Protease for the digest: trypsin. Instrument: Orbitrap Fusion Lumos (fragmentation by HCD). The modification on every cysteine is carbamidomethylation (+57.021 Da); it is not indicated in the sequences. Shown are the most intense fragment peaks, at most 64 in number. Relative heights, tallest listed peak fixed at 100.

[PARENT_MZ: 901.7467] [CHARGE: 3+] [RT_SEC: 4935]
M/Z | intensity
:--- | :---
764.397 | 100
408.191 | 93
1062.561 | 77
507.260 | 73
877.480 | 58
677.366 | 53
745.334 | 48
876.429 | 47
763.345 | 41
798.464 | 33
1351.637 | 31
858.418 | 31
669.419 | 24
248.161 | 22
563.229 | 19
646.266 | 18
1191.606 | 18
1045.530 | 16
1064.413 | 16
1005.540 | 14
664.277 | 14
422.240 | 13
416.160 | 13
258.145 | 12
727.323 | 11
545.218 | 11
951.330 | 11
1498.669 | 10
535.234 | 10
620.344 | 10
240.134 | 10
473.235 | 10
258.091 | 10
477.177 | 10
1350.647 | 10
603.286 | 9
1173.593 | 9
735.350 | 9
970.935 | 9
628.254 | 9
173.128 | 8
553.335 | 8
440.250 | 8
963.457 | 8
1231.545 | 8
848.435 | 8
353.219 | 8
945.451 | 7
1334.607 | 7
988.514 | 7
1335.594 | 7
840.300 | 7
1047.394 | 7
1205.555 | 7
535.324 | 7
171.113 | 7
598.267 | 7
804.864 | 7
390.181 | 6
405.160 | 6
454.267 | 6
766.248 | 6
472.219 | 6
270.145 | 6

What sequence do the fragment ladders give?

Neutral mass 2702.218 Da (precursor m/z 901.7467, 3+).

y series, C-terminal residue first, counted from water plus a proton (19.018):
y2 248.161: +229.143 = a gap that fits K + T (order open)
y3 408.191: +160.030 = C(+57.02)
y4 507.260: +99.069 = V
y5 620.344: +113.084 = L/I
y6 677.366: +57.022 = G
y7 764.397: +87.031 = S
y8 877.480: +113.083 = L/I
y9 1005.540: +128.060 = Q
y10 1062.561: +57.021 = G
y11 1191.606: +129.045 = a gap consistent with E
y12 1351.637: +160.031 = C(+57.02)
y13 1498.669: +147.032 = M(+15.99)
Going from the last y ion to the whole peptide (MH+): 1204.56 = a stretch of undetermined residues

From the N-terminus, the b series, with one proton (1.007) as its origin:
b(n) 416.160: +415.153 = a stretch of undetermined residues
b(n) 563.229: +147.069 = F
b(n) 664.277: +101.048 = T
b(n) 763.345: +99.068 = V
b(n) 876.429: +113.084 = L/I
b(n) 963.457: +87.028 = S
b(n) 1205.555: +242.098 = a gap that fits N + Q (order open)

Sequence with mass gaps: [415.153]FTVLS[242.098]M[+15.9949]C[129.045]GQLSGLVC[229.143]. Each L may be isoleucine.

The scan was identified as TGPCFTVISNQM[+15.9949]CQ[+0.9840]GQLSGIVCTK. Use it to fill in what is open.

415.153 Da is TGPC[+57.0215], whose residues add up to 415.153.
242.098 Da is NQ, whose residues add up to 242.102.
129.045 Da is Q[+0.9840], whose residues add up to 129.043.
229.143 Da is TK, whose residues add up to 229.143.
Peptide mass: 2702.217 Da (calculated).

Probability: 99%
Annotated peaks: 171.11: int(GI); 240.13: int(LSG-H2O); 248.16: y2; 258.09: int(PC); 258.15: int(LSG); 390.18: y3-H2O; 405.16: int(PCF); 408.19: y3; 416.16: b4; 477.18: int(SNQM[+15.9949]); 507.26: y4; 535.23: a5; 545.22: b5-H2O; 563.23: b5; 620.34: y5; 646.27: b6-H2O; 664.28: b6; 677.37: y6; 735.35: a7; 745.33: b7-H2O; 763.35: b7; 764.40: y7; 804.86: y14-H2O²⁺; 848.44: a8; 858.42: b8-H2O; 876.43: b8; 877.48: y8; 945.45: b9-H2O; 963.46: b9; 988.51: y9-NH3; 1005.54: y9; 1045.53: y10-NH3; 1062.56: y10; 1173.59: y11-H2O; 1191.61: y11; 1205.56: b11; 1351.64: y12; 1498.67: y13